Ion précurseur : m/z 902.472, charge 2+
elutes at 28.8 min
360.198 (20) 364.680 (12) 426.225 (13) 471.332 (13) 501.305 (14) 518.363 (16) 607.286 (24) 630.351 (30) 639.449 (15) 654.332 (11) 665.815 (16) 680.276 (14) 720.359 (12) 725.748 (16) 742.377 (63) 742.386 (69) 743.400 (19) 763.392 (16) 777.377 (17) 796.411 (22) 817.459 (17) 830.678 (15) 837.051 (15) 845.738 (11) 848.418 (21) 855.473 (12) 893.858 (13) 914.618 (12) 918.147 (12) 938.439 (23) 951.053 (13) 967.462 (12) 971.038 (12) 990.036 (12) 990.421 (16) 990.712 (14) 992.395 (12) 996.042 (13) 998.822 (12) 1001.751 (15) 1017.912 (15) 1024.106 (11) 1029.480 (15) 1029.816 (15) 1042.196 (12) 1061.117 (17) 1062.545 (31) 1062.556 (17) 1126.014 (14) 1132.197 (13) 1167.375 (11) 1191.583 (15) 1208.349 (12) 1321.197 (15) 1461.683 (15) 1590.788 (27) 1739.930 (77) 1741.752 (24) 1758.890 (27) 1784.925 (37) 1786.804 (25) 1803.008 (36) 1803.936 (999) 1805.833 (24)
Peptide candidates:
- TIKTGQ[Deamidated]M[Oxidation]ATIPIGDQGR | 0.80
- another sequence or form | 0.20
Observed mass: 1802.929 Da
Peaks accounted for: {"360.198": "y3", "501.305": "b5", "630.351": "b6", "742.386": "y7", "777.377": "b7", "848.418": "b8", "855.473": "y8", "1062.545": "b10", "1461.683": "y14", "1803.936": "precursor"}

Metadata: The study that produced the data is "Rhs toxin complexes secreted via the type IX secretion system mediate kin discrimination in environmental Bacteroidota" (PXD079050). The analysed material came from Chryseobacterium nematophagum. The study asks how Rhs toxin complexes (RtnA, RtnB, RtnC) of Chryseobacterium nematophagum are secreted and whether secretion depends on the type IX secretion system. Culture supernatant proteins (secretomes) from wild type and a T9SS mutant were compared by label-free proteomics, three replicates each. The sample: material: culture supernatant (secreted proteins); genotype: wild type; time: overnight culture; extract: TCA precipitation. Proteolytic enzyme: trypsin. Note that the instrument was timsTOF HT.